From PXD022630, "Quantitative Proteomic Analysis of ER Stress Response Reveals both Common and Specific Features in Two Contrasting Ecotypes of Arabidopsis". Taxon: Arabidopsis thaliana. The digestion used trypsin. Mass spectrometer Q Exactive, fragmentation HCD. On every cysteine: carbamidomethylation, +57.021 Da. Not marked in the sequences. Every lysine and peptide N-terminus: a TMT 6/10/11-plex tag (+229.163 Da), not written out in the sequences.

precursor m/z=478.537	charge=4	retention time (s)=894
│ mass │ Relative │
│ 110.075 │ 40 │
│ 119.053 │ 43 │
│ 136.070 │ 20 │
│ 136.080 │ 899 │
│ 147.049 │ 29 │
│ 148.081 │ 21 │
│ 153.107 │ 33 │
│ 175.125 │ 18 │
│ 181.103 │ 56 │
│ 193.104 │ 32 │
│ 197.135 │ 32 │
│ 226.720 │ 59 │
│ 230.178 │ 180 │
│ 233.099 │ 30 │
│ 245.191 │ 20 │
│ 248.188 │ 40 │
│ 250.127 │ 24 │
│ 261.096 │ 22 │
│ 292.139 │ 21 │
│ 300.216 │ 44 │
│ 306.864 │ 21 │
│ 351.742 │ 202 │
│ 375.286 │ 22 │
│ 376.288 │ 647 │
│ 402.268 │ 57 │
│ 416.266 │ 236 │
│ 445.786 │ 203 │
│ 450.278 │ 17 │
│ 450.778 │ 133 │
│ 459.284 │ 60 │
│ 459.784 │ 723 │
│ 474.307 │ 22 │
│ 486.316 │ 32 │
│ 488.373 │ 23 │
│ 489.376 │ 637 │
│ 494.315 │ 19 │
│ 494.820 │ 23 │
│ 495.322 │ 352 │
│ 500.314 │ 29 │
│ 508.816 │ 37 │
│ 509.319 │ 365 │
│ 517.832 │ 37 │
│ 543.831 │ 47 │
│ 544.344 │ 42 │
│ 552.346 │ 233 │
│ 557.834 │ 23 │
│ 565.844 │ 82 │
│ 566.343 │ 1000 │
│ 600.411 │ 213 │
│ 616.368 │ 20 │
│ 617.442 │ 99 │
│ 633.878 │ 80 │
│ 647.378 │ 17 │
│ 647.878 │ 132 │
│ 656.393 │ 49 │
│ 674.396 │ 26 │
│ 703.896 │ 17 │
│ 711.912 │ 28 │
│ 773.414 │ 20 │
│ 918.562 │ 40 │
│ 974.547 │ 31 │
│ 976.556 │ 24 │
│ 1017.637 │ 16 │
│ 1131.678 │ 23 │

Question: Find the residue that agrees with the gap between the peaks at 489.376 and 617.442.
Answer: With a residue mass of 128.059, glutamine (Q) matches the gap of 128.066.

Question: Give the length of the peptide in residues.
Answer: Length: 10 residues.

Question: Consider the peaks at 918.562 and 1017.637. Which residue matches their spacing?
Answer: It works out to 99.075, which fits valine (V) (residue mass 99.068).

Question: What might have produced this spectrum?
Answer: KDESVNYQLK (0.99)

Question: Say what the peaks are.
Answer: immonium Y 136.080 | cleaved tag 230.178 | y2++ 245.191 | int YQ 292.139 | b2++ 351.742 | y1+ 376.288 | b3++ 416.266 | b4-H2O++ 450.778 | b4++ 459.784 | y2+ 489.376 | b5-H2O++ 500.314 | b5++ 509.319 | b6-NH3++ 557.834 | b6++ 566.343 | y3-NH3+ 600.411 | y3+ 617.442 | b7++ 647.878 | b8++ 711.912 | b4+ 918.562 | b5+ 1017.637 | b6+ 1131.678

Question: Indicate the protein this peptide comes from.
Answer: ERBB-3 BINDING PROTEIN 1 (EBP1, Q96327), residues 247 to 256.

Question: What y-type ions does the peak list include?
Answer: y1, y2 and y3.

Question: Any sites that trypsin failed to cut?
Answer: After K1; 1 in total.